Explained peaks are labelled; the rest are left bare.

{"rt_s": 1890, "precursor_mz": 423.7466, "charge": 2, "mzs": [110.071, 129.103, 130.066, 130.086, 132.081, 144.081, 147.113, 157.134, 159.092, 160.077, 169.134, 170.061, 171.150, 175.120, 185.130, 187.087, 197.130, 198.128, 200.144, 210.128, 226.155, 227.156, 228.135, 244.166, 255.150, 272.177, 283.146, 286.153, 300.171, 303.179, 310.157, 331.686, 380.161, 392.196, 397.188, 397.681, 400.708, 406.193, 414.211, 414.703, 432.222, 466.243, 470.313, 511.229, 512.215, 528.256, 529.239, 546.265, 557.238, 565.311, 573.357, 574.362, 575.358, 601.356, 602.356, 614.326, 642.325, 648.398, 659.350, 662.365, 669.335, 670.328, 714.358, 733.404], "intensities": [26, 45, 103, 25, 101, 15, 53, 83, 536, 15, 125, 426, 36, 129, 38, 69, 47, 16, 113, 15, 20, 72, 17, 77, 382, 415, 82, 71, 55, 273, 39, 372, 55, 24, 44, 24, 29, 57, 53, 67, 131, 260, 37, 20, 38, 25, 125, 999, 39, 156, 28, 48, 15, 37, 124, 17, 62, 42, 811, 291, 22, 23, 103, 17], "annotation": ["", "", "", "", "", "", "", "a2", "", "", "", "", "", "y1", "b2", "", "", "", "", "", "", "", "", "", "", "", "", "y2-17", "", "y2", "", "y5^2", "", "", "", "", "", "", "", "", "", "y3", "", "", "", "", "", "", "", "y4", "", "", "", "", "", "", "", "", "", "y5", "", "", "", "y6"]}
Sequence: LAPVYQR
Confidence in the match: 0.99
Mods: none
Elemental formula: C39H63N11O10
Monoisotopic mass: 845.4759 Da
Error: +3.2 ppm
Explained intensity: 22%
Source protein: Transforming growth factor-beta-induced protein ig-h3 (Tgfbi, P82198)
Position in protein: 670-676

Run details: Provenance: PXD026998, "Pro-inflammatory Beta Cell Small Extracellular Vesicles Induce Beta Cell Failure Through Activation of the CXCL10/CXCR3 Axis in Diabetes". Material from Mus musculus was analysed. Sample conditions: strain: MIN6; material: small extracellular vesicles from beta cells; treatment: pro-inflammatory cytokines. The peptides result from digestion with trypsin. Mass spectrometer Orbitrap Fusion Lumos, fragmentation HCD.